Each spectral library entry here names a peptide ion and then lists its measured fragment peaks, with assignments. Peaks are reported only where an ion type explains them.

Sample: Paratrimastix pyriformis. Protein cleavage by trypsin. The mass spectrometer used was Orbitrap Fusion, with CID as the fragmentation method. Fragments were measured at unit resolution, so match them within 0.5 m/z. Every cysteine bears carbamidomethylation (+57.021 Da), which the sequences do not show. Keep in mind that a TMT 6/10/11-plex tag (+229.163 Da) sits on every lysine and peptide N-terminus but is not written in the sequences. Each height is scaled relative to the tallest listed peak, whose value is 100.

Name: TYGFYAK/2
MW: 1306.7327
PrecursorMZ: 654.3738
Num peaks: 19
303.31 15 a1
331.31 44 b1
376.30 47 y1
447.33 47 y2
466.31 14 a2
476.24 10 b2-H2O
494.26 41 b2
551.30 34 b3
610.37 58 y3
611.35 7 y3 13C
645.31 85 precursor-H2O^2
670.35 21 a4
698.34 46 b4
757.52 34 y4
814.45 85 y5
833.42 11 a5
861.52 48 b5
932.53 35 b6
977.67 100 y6
Match confidence: 99%